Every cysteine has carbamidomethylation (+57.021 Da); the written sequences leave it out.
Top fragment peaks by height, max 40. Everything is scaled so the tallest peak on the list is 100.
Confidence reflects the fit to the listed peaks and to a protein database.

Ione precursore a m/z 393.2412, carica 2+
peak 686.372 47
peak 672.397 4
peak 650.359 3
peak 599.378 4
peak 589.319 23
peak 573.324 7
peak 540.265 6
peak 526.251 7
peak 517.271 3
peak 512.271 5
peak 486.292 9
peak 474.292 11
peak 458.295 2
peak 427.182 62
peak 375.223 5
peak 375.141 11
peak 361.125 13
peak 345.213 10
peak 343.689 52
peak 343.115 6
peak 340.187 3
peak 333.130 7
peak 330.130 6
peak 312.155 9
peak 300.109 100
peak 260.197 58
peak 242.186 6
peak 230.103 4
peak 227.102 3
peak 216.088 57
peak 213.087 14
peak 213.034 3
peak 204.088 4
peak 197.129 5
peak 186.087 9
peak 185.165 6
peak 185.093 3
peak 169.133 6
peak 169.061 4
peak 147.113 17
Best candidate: LVDIPTK
Confidence in the match: 45%
Other contenders: LVPESLK, 40%; IVDIPTK, 5%
Measured neutral mass: 784.468 Da
Fragment assignments (first sequence):
peak 686.372 47 = none
peak 672.397 4 = y6
peak 650.359 3 = none
peak 599.378 4 = none
peak 589.319 23 = none
peak 573.324 7 = y5
peak 540.265 6 = none
peak 526.251 7 = none
peak 517.271 3 = none
peak 512.271 5 = none
peak 486.292 9 = none
peak 474.292 11 = none
peak 458.295 2 = y4
peak 427.182 62 = none
peak 375.223 5 = none
peak 375.141 11 = none
peak 361.125 13 = none
peak 345.213 10 = y3
peak 343.689 52 = none
peak 343.115 6 = none
peak 340.187 3 = none
peak 333.130 7 = none
peak 330.130 6 = none
peak 312.155 9 = none
peak 300.109 100 = none
peak 260.197 58 = none
peak 242.186 6 = none
peak 230.103 4 = none
peak 227.102 3 = none
peak 216.088 57 = none
peak 213.087 14 = none
peak 213.034 3 = none
peak 204.088 4 = none
peak 197.129 5 = none
peak 186.087 9 = none
peak 185.165 6 = a2
peak 185.093 3 = none
peak 169.133 6 = none
peak 169.061 4 = none
peak 147.113 17 = y1

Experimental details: The sample derives from Bos taurus. Conditions of this sample: material: testes parenchyma. Protein cleavage by trypsin. MS/MS on Q Exactive, fragmentation by HCD.